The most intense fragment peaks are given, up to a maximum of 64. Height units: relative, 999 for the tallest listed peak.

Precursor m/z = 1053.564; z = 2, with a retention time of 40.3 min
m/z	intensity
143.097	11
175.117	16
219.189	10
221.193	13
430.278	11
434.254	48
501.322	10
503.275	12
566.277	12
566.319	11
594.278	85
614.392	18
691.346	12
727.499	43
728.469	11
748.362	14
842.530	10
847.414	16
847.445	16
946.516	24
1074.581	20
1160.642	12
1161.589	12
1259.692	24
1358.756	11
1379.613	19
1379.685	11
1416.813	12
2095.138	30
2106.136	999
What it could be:
#1 [iTRAQ8plex]-EC[Carbamidomethyl]PGVVSC[Carbamidomethyl]ADILALAAR | 0.99
Modifications: an iTRAQ 8-plex tag on the N-terminus, carbamidomethylation on C2 and carbamidomethylation on C8 | Calculated mass: 2105.0916 Da | Intensity explained: 18% | Bonds covered: 10 of 16 | Observed mass: 2105.113 Da | Order not shown by the fragments: V6-D10, L14-A16
Labelled peaks: 594.278 is b2, 434.254 is b1, 1259.692 is y12, 1379.613 is b10, 614.392 is y6, 847.414 is b5, 175.117 is y1, 748.362 is b4, 691.346 is b3, 1358.756 is y13, 430.278 is y4, 501.322 is y5

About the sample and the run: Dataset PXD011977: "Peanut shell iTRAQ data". Material from Arachis hypogaea was analysed. Digestion of the proteins employed trypsin. Tandem mass spectra were obtained on TripleTOF 5600.